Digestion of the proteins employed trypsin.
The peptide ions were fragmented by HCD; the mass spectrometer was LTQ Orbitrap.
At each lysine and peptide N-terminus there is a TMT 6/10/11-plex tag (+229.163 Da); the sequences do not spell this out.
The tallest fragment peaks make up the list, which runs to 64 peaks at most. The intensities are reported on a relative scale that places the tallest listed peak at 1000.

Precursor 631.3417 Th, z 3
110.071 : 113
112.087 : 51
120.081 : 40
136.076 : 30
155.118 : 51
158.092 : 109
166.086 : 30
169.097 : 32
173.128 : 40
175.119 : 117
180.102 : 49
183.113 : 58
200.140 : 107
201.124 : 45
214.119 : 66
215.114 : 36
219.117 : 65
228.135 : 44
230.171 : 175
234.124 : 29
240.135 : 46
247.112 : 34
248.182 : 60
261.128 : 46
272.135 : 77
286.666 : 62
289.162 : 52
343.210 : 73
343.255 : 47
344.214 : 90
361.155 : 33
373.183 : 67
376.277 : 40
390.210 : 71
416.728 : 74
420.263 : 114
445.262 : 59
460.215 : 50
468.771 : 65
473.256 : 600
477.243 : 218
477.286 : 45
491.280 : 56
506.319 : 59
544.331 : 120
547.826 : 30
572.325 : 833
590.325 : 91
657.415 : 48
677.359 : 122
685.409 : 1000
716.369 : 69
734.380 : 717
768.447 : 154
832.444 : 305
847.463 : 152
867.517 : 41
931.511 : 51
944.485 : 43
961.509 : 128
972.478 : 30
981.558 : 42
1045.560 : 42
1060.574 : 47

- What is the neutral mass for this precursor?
  Multiplying (m/z − 1.00728) by 3 gives a neutral mass of 1891.003 Da.

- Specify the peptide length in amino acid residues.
  16 residues long.

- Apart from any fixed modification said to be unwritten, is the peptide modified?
  Yes, it has oxidation on M5.

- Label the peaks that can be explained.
  175.119 (y_1); 289.162 (y_3); 390.210 (y_4); 477.243 (y_5); 590.325 (y_6); 677.359 (y_7); 734.380 (y_8); 847.463 (y_9); 961.509 (y_10); 1060.574 (y_11); 344.214 (b_1); 473.256 (b_2); 572.325 (b_3); 685.409 (b_4); 832.444 (b_5); 931.511 (b_6); 1045.560 (b_7); 158.092 (y_1-NH3); 215.114 (y_2-NH3); 272.135 (y_3-NH3); 373.183 (y_4-NH3); 460.215 (y_5-NH3); 716.369 (y_8-H2O); 944.485 (y_10-NH3); 768.447 (b_5-CH4SO); 867.517 (b_6-CH4SO); 981.558 (b_7-CH4SO); 445.262 (a_2); 544.331 (a_3); 657.415 (a_4); 173.128 (internal SL-CO); 183.113 (internal SL-H2O); 200.140 (internal NI-CO); 201.124 (internal SL); 214.119 (internal VN); 219.117 (internal M[Oxidation]V-CO); 228.135 (internal NI); 247.112 (internal M[Oxidation]V); 261.128 (internal LM[Oxidation]); 361.155 (internal M[Oxidation]VN); 112.087 (imm R-NH3); 230.171 (tag ion)

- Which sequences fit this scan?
  NEVLM[Oxidation]VNIGSLSTGGR
Probability correct: 0.99

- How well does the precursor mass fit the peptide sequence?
  Calculation gives m/z 631.3418, hence an error of -0.2 ppm.

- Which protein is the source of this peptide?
  Eukaryotic translation initiation factor 2 subunit 3B (EIF2S3B, Q2VIR3), residues 401 to 416; number of other genes with the same peptide: 1.

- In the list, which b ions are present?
  b1, b2, b3, b4, b5, b6 and b7.